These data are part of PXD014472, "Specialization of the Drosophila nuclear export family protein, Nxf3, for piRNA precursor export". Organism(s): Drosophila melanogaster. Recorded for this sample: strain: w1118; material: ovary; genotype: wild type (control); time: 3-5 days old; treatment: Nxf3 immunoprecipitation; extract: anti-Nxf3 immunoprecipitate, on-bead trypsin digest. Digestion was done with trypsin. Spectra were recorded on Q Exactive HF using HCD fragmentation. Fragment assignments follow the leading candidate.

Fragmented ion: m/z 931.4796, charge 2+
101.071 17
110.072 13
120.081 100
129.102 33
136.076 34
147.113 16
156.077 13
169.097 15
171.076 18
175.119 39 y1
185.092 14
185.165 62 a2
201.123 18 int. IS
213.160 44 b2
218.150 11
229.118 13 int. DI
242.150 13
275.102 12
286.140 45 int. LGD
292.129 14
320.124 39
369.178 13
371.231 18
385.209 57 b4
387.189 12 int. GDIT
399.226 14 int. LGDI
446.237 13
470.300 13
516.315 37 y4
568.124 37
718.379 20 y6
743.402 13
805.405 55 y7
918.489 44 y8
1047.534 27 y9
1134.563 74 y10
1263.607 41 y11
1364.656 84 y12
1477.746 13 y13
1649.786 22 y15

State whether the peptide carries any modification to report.
None to report.

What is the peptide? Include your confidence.
VLGDITESEISSDLVER
P(correct): 0.99
Other contenders: none close

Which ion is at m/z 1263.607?
m/z 1263.607 is assigned as y11, that is, the last 11 residues (ESEISSDLVER), charge 1+.

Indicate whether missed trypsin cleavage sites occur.
There are none.

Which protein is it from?
Ubiquitin carboxyl-terminal hydrolase 7 (Usp7, Q9VYQ8), residues 554 to 570.

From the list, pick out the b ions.
b2 and b4.